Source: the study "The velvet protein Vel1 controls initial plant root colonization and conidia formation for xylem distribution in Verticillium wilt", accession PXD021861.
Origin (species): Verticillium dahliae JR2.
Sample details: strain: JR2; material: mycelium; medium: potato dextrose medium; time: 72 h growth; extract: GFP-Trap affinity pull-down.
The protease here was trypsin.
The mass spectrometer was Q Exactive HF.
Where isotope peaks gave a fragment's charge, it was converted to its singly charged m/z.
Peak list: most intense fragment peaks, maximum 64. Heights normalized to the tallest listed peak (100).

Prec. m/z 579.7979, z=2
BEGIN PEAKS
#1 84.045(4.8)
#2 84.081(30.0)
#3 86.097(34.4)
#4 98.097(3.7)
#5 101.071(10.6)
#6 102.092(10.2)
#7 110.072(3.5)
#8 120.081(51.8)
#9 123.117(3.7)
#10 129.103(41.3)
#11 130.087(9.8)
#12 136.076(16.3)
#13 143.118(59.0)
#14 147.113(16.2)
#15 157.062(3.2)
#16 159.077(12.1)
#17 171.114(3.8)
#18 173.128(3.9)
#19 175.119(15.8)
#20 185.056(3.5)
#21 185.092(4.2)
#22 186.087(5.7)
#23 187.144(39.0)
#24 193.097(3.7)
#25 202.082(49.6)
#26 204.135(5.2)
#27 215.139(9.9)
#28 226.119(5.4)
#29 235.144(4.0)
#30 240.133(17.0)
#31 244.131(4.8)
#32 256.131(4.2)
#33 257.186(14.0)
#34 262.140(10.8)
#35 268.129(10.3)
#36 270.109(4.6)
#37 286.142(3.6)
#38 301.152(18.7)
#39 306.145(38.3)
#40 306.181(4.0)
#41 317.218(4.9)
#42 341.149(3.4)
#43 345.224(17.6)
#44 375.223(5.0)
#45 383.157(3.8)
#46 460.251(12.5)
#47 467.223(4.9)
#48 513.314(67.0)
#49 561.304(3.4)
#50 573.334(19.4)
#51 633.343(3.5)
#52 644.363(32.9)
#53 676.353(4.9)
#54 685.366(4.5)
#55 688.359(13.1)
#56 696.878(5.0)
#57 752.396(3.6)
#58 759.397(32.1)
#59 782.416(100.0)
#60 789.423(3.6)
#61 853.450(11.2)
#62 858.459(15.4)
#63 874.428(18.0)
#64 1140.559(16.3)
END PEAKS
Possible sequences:
  TGFAPGDPAAVR: 0.99
Error: -1.4 ppm
Bond coverage: 7 of 11
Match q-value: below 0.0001
Measured neutral mass: 1157.581 Da
Order not fixed by the main ion series: T1-G2, G6-D7, P8-A9, A10-V11
Labelled peaks:
imm. F: 120.081
b2+: 159.077
y1+: 175.119
int. APG: 226.119
int. PAA: 240.133
int. PGD: 270.109
b3+: 306.145
int. APGD: 341.149
y3+: 345.224
y5+: 513.314
y7+: 685.366
y8+: 782.416
y9+: 853.450